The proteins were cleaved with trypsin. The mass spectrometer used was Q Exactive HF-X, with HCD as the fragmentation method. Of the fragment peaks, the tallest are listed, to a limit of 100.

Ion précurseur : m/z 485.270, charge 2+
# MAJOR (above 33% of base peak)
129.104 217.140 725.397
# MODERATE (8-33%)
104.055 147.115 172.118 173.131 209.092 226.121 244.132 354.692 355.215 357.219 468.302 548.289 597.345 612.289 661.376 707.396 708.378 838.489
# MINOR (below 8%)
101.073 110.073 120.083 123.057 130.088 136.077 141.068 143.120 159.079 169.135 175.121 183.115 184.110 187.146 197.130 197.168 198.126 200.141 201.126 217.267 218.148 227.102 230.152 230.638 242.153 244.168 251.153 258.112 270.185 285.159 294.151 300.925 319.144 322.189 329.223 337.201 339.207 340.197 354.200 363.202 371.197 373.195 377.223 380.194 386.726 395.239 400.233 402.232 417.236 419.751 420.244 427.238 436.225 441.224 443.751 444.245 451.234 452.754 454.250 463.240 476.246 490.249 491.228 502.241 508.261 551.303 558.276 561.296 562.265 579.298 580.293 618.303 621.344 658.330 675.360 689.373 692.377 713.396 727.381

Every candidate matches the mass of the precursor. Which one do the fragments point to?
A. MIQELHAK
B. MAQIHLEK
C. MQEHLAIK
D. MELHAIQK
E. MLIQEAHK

Answer: A
Matched b and y fragment ions: 10 for A, 2 for B, 2 for C, 4 for D and 5 for E.

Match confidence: 99%
Assignments: 101.073 [immonium Q], 104.055 [immonium M], 110.073 [immonium H], 129.104 [y1-H2O+], 130.088 [y1-NH3+], 147.115 [y1+], 200.141 [y2-H2O+], 201.126 [y2-NH3+], 217.140 [a2+], 218.148 [y2+], 242.153 [int. IQ], 251.153 [int. LH], 258.112 [int. QE], 322.189 [int. LHA], 337.201 [y3-H2O+], 354.200 [y6-H2O++], 354.692 [y6-NH3++], 355.215 [y3+], 363.202 [y6++], 371.197 [int. IQE], 373.195 [b3+], 419.751 [y7++], 451.234 [int. ELHA], 468.302 [y4+], 502.241 [b4+], 508.261 [int. QELH], 597.345 [y5+], 707.396 [y6-H2O+], 708.378 [y6-NH3+], 725.397 [y6+], 838.489 [y7+]